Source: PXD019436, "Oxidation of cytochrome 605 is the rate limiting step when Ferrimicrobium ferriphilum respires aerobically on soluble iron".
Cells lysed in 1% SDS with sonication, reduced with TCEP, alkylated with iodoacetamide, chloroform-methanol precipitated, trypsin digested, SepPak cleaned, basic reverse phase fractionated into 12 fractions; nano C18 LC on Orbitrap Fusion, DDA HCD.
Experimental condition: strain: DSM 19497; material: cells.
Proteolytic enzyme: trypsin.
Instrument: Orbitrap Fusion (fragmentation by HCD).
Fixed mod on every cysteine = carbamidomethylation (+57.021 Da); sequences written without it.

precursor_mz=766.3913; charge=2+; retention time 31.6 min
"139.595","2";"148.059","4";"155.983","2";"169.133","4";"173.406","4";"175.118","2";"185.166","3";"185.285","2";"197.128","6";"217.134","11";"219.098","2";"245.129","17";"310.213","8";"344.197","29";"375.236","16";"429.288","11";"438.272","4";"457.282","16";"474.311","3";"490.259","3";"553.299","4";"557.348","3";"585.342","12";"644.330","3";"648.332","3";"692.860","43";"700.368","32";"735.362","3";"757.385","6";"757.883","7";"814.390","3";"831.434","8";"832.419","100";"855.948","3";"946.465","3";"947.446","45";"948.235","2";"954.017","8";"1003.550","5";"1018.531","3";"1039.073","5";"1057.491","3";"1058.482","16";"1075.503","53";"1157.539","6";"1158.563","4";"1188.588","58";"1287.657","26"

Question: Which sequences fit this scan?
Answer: FPVIQDPSGTN[Deamidated]SLR
Confidence: 0.99

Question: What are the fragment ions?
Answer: y8 832.42 | y11 1188.59 | y10 1075.50 | y9 947.45 | y13^2 692.86 | b6 700.37 | b3 344.20 | y12 1287.66 | b2 245.13 | y3 375.24 | y10-NH3 1058.48 | b4 457.28 | b5 585.34 | a4 429.29 | a2 217.13 | int PVI 310.21 | precursor-NH3^2 757.88 | int PV 197.13 | precursor-H2O^2 757.39 | b11 1157.54 | int PV-CO 169.13 | int PVIQD 553.30 | int PVIQ 438.27 | y7 735.36 | y10-H2O 1057.49 | y12^2 644.33 | a5 557.35 | y4 490.26 | y6 648.33 | y1 175.12

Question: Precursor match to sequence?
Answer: Error +0.1 ppm vs. calculated m/z 766.3912.